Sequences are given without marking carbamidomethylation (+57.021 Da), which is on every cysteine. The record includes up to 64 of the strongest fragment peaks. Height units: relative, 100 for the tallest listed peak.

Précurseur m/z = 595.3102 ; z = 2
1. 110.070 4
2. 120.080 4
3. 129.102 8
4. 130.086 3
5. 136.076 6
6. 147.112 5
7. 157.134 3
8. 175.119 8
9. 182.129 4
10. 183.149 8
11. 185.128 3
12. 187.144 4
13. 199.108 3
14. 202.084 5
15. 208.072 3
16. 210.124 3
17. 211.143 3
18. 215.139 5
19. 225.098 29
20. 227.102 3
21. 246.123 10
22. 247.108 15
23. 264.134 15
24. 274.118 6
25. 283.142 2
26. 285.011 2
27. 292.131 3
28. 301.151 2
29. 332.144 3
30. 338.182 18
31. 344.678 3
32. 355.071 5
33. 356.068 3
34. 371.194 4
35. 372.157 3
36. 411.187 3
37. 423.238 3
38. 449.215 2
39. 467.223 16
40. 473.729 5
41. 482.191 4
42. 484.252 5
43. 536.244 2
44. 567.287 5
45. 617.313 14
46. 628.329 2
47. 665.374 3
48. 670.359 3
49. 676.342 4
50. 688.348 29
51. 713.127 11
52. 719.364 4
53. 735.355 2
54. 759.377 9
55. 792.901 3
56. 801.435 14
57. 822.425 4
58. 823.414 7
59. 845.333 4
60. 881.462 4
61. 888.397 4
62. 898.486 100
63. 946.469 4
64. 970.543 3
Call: QYPLAGHTFR (confidence 99%)
Bond coverage: 6 of 9
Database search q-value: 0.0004
Neutral mass: 1188.606 Da
Order not shown by the fragments: Q1-Y2, G6-H7, T8-F9
Marked peaks:
110.070 immonium H
120.080 immonium F
136.076 immonium Y
157.134 LA-CO internal
175.119 y1
183.149 PL-CO internal
185.128 LA internal
211.143 PL internal
264.134 a2
274.118 b2-H2O
292.131 b2
344.678 y6++
372.157 b3-NH3
423.238 y3
484.252 b4-H2O
617.313 y5
688.348 y6
801.435 y7
881.462 y8-NH3
898.486 y8

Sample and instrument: Experimental condition: organism: Cuerna striata; material: spermatostyles (pooled from several males); extract: SDS-PAGE gel slice, in-gel tryptic digest; fraction: gel slice 3. Proteins were cut into peptides with trypsin. Acquisition was done on Orbitrap Fusion Lumos.